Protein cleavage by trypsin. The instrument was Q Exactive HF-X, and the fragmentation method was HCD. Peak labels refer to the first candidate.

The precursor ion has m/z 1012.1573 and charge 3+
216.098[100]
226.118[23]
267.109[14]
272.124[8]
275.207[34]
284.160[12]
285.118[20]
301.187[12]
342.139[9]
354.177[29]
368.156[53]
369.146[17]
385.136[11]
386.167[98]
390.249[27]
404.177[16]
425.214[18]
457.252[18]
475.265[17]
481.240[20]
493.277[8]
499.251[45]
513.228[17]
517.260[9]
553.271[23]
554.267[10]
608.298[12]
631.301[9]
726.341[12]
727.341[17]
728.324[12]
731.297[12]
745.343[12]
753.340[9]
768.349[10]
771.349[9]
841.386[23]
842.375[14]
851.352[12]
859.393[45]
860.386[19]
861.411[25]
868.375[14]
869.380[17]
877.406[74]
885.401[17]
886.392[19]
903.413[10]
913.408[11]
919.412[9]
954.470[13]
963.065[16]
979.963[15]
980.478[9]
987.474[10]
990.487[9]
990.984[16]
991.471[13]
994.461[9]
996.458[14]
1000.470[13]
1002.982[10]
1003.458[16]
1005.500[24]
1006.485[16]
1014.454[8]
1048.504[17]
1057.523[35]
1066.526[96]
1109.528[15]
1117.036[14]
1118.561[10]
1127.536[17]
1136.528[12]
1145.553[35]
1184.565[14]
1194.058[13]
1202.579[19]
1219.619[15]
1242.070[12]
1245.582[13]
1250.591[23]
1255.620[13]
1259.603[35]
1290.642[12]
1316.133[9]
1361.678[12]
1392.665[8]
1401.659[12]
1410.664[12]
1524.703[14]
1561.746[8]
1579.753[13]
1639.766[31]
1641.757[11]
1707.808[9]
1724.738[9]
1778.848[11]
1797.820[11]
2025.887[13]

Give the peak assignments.
b2 (216.098) | int PQ (226.118) | y2 (275.207) | b3-18 (285.118) | int PQQ (354.177) | int PGDD (385.136) | b4-18 (386.167) | b4 (404.177) | int PQQA (425.214) | y3-18 (475.265) | y3 (493.277) | b5-18 (499.251) | b5 (517.260) | int PQQAQ (553.271) | y4 (608.298) | b6 (631.301) | b7-18 (727.341) | b7-17 (728.324) | int PGDDW[Dioxidation]K (731.297) | b7 (745.343) | y7-18 (859.393) | y7-17 (860.386) | y7 (877.406) | b9-18 (885.401) | b9-17 (886.392) | b9 (903.413) | y8-18 (987.474) | b10 (1000.470) | y8 (1005.500) | p-17^3 (1006.485) | y19-18^2 (1057.523) | y19^2 (1066.526) | y20^2 (1117.036) | y21^2 (1145.553) | y22-17^2 (1194.058) | y22^2 (1202.579) | y10 (1219.619) | y23-18^2 (1250.591) | y23^2 (1259.603) | y24^2 (1316.133) | y26-17^2 (1401.659) | b15-18 (1524.703) | y14-18 (1561.746) | y14 (1579.753) | y15 (1707.808) | y16 (1778.848) | b18-18 (1797.820)

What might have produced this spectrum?
#1 NTSTINNGTPQQAQSMAATIKPGDDW[Dioxidation]KK: 0.90

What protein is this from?
Probable ATP-dependent RNA helicase DDX6 (Ddx6, P54823), residues 47 to 74.